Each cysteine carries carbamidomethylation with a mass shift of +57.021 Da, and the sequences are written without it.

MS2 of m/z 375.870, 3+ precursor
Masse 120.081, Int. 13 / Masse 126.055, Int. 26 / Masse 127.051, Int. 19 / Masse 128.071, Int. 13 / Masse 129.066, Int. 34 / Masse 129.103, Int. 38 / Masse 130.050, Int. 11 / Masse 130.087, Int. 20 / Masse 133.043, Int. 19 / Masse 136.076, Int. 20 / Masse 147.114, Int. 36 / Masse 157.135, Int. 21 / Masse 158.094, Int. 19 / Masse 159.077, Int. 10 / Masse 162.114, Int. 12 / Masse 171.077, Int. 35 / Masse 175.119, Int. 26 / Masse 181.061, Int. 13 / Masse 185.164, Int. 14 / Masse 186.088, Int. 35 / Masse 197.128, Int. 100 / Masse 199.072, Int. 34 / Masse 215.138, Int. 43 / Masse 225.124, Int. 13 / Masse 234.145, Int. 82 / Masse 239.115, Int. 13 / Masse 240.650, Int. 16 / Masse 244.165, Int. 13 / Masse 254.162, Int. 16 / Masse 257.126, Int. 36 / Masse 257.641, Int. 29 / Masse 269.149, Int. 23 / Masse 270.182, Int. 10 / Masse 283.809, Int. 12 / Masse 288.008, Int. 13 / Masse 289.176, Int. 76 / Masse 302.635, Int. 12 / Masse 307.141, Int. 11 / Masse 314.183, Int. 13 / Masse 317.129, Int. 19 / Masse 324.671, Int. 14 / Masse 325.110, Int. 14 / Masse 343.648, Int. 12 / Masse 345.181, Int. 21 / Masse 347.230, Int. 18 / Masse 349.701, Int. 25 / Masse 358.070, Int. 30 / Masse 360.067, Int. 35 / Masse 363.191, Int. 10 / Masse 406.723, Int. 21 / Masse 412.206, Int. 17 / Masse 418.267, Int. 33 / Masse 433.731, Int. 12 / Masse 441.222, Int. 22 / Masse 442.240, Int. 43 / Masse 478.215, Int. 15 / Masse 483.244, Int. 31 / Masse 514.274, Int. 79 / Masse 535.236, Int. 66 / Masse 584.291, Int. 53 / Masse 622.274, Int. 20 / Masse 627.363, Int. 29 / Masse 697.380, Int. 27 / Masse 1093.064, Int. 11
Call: EIANAIHTTR
Probability correct: 99%
Species: Aspergillus oryzae
Neutral mass: 1124.588 Da
Residues the ladder does not order: E1-I2, H7-T9
Peak assignments: 175.119 -> y1, 514.274 -> y4, 257.641 -> y4^2, 627.363 -> y5, 314.183 -> y5^2, 349.701 -> y6^2, 406.723 -> y7^2, 442.240 -> y8^2, 158.094 -> y1-17, 433.731 -> y8-17^2, 225.124 -> b2-18, 215.138 -> a2, 257.126 -> int(ANA)

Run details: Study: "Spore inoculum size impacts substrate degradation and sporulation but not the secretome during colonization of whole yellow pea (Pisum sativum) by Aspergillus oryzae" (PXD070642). Species in the dataset: Lathyrus oleraceus and Aspergillus oryzae RIB40. Sample details: material: aqueous extract of colonized pea; time: 7 days; medium: whole yellow pea (solid-state fermentation). Proteolysis: trypsin. Spectrometer: Orbitrap Exploris 480.